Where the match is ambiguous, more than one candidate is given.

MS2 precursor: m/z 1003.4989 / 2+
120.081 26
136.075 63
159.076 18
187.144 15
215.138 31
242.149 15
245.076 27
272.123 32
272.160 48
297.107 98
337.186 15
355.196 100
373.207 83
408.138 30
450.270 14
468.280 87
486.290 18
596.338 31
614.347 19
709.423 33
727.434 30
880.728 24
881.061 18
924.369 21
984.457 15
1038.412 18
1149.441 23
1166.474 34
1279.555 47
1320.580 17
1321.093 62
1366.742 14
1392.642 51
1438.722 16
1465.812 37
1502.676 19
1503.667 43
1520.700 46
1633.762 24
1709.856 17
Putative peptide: SALTIQLIQNHFVDEYD (prob. 99%)
PTMs: none
Chemical formula: C90H136N22O30
Calculated mass: 2004.9793 Da
Mass error: +2.0 ppm
Backbone bonds with an ion: 12 of 16
Observed mass: 2004.983 Da
Residues whose order the peaks leave open: S1-A2, H11-F12, D14-E15, Y16-D17
What each peak is:
- 297.11: y2+
- 924.37: y7+
- 1038.41: y8+
- 1166.47: y9+
- 1279.56: y10+
- 1392.64: y11+
- 1520.70: y12+
- 159.08: b2+
- 272.16: b3+
- 373.21: b4+
- 486.29: b5+
- 614.35: b6+
- 727.43: b7+
- 1366.74: b12+
- 1465.81: b13+
- 408.14: y3-H2O+
- 1149.44: y9-NH3+
- 1502.68: y12-H2O+
- 1503.67: y12-NH3+
- 355.20: b4-H2O+
- 468.28: b5-H2O+
- 596.34: b6-H2O+
- 709.42: b7-H2O+
- 187.14: int(LT-CO)
- 215.14: int(LT)
- 242.15: int(IQ)
- 245.08: int(DE)
- 120.08: F immonium
- 136.08: Y immonium

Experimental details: The specimen is from Homo sapiens. Experimental condition: material: cells; strain: 143B.TK- and its rho0 derivative (mixed); method: SILAC labelling, Q Exactive; silac mix: rho0 cells versus parental 143B.TK- cells; fraction: pH 4. Precursor fragmentation: HCD.